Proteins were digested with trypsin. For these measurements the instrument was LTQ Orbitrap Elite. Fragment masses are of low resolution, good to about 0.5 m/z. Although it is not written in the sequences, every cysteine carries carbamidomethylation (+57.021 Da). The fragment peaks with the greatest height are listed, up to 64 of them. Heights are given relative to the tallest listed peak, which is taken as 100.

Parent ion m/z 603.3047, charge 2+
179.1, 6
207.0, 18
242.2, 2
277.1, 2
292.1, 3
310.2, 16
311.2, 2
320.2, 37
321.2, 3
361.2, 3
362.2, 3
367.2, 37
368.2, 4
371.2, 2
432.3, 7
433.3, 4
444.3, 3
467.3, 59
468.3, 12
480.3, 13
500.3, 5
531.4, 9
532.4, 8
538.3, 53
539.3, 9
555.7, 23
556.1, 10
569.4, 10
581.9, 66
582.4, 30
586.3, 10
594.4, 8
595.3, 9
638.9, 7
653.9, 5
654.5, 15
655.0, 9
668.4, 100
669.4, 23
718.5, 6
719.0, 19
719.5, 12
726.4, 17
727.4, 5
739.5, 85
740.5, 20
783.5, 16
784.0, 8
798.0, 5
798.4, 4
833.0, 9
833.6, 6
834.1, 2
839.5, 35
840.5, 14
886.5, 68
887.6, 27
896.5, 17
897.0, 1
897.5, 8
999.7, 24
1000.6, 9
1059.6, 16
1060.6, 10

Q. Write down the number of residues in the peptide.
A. 10 residues long.

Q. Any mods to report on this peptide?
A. Yes. Reportable: carbamylation on the N-terminus.

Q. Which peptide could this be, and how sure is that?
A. [Carbamyl]-YLFAGMLGYK [90%]

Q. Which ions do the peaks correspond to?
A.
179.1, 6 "a1"
207.0, 18 "b1"
242.2, 2 "?"
277.1, 2 "?"
292.1, 3 "?"
310.2, 16 "y2"
311.2, 2 "?"
320.2, 37 "b2"
321.2, 3 "?"
361.2, 3 "?"
362.2, 3 "?"
367.2, 37 "y3"
368.2, 4 "y3 M+1"
371.2, 2 "?"
432.3, 7 "?"
433.3, 4 "?"
444.3, 3 "?"
467.3, 59 "b3"
468.3, 12 "b3 M+1"
480.3, 13 "y4"
500.3, 5 "y9²⁺"
531.4, 9 "?"
532.4, 8 "?"
538.3, 53 "b4"
539.3, 9 "b4 M+1"
555.7, 23 "?"
556.1, 10 "?"
569.4, 10 "?"
581.9, 66 "?"
582.4, 30 "?"
586.3, 10 "?"
594.4, 8 "?"
595.3, 9 "b5"
638.9, 7 "?"
653.9, 5 "?"
654.5, 15 "?"
655.0, 9 "?"
668.4, 100 "y6"
669.4, 23 "y6 M+1"
718.5, 6 "?"
719.0, 19 "?"
719.5, 12 "?"
726.4, 17 "b6"
727.4, 5 "b6 M+1"
739.5, 85 "y7"
740.5, 20 "y7 M+1"
783.5, 16 "?"
784.0, 8 "?"
798.0, 5 "?"
798.4, 4 "?"
833.0, 9 "?"
833.6, 6 "?"
834.1, 2 "?"
839.5, 35 "b7"
840.5, 14 "b7 M+1"
886.5, 68 "y8"
887.6, 27 "y8 M+1"
896.5, 17 "b8"
897.0, 1 "?"
897.5, 8 "?"
999.7, 24 "y9"
1000.6, 9 "y9 M+1"
1059.6, 16 "b9"
1060.6, 10 "b9 M+1"

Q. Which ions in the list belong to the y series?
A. y2, y3, y4, y6, y7, y8 and y9.

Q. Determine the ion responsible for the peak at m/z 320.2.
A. Assignment for m/z 320.2: b2, i.e. the first 2 residues (YL), charge 1+.

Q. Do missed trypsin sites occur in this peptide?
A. Zero missed sites.